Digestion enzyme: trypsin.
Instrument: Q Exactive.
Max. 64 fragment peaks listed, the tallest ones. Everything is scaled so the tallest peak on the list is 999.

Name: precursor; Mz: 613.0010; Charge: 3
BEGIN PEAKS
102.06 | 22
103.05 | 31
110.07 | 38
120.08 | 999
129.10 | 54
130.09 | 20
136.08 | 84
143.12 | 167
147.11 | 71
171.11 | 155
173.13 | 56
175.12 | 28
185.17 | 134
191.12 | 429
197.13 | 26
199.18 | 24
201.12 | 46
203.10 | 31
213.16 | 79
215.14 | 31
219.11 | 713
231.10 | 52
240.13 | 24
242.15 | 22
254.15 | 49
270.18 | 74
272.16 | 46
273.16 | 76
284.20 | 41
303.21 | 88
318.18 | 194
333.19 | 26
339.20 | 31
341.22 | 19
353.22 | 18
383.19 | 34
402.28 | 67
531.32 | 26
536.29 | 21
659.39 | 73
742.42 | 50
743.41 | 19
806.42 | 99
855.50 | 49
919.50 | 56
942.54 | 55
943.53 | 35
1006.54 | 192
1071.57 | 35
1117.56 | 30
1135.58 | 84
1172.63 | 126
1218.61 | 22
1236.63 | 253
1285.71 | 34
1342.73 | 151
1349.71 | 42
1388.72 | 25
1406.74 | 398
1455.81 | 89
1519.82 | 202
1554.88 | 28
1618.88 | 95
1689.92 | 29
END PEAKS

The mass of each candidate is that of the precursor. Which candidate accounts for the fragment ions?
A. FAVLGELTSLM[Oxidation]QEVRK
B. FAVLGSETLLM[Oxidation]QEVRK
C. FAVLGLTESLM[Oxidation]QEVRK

Option C, FAVLGLTESLM[Oxidation]QEVRK.

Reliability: 0.99
Interpreted peaks:
- E immonium, 102.06
- F immonium, 120.08
- y1-H2O, 129.10
- y1-NH3, 130.09
- int AV-CO, 143.12
- y1, 147.11
- int AV, 171.11
- int SL-CO, 173.13
- int VL-CO, 185.17
- a2, 191.12
- int LT-H2O, 197.13
- int SL, 201.12
- int TE-CO, 203.10
- int VL, 213.16
- int LT, 215.14
- b2, 219.11
- int TE, 231.10
- int GLT-H2O, 254.15
- int VLG, 270.18
- int GLT, 272.16
- int AVL, 284.20
- y2, 303.21
- b3, 318.18
- int AVLG, 341.22
- y3, 402.28
- y4, 531.32
- y5, 659.39
- y6-CH4SO, 742.42
- y6, 806.42
- y7-CH4SO, 855.50
- y7, 919.50
- y8-CH4SO, 942.54
- y8, 1006.54
- y9-CH4SO, 1071.57
- y9-H2O, 1117.56
- y9, 1135.58
- y10-CH4SO, 1172.63
- y10-H2O, 1218.61
- y10, 1236.63
- y11-CH4SO, 1285.71
- y12-CH4SO, 1342.73
- y11, 1349.71
- y12-H2O, 1388.72
- y12, 1406.74
- y13-CH4SO, 1455.81
- y13, 1519.82
- y14-CH4SO, 1554.88
- y14, 1618.88
- y15, 1689.92